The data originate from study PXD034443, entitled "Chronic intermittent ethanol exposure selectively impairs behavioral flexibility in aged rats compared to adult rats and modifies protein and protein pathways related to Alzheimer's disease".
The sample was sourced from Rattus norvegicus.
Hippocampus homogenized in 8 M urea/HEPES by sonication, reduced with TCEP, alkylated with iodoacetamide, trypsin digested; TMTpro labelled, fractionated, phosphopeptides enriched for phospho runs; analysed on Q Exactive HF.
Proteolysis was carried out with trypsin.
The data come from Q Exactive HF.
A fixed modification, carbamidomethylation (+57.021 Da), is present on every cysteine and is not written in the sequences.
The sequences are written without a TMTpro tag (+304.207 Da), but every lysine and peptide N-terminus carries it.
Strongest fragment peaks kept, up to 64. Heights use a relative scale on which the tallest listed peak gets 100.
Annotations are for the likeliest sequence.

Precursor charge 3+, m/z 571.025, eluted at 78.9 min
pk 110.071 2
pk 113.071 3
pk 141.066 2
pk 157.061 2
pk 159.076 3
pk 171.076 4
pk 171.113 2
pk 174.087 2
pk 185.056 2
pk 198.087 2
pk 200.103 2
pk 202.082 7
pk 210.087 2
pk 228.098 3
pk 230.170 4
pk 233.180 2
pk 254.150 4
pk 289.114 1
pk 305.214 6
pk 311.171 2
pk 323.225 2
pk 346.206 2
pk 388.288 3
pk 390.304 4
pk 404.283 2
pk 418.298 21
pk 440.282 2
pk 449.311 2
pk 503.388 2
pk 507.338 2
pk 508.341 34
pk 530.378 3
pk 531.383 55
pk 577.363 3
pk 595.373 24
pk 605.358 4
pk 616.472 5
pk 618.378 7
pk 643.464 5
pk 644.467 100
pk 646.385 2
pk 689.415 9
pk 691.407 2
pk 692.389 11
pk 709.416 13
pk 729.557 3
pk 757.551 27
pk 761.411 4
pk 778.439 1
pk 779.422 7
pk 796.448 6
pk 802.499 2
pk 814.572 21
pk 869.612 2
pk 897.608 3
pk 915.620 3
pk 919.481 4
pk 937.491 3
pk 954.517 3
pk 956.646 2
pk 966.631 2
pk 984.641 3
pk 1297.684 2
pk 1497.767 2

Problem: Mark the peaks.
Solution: 508.34 -> y2 | 595.37 -> y3 | 709.42 -> y4 | 796.45 -> y5 | 954.52 -> y7 | 418.30 -> b1 | 531.38 -> b2 | 644.47 -> b3 | 757.55 -> b4 | 814.57 -> b5 | 915.62 -> b6 | 577.36 -> y3-H2O | 691.41 -> y4-H2O | 692.39 -> y4-NH3 | 346.21 -> y4-H2O²⁺ | 778.44 -> y5-H2O | 779.42 -> y5-NH3 | 937.49 -> y7-NH3 | 897.61 -> b6-H2O | 984.64 -> b7-H2O | 390.30 -> a1 | 503.39 -> a2 | 616.47 -> a3 | 729.56 -> a4 | 141.07 -> int(GT-H2O) | 159.08 -> int(GT) | 171.11 -> int(LG) | 174.09 -> int(SN-CO) | 202.08 -> int(SN) | 289.11 -> int(SNS) | 305.21 -> whole tag

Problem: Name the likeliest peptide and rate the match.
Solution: LLLLGTSNSGK
Chance of being right: 0.99
Not ruled out: none

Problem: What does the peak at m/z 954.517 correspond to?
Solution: The signal at m/z 954.517 is annotated y7: the last 7 residues (GTSNSGK), charge 1+.

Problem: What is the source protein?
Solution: Guanine nucleotide-binding protein G(z) subunit alpha (Gnaz, P19627), residues 36 to 46.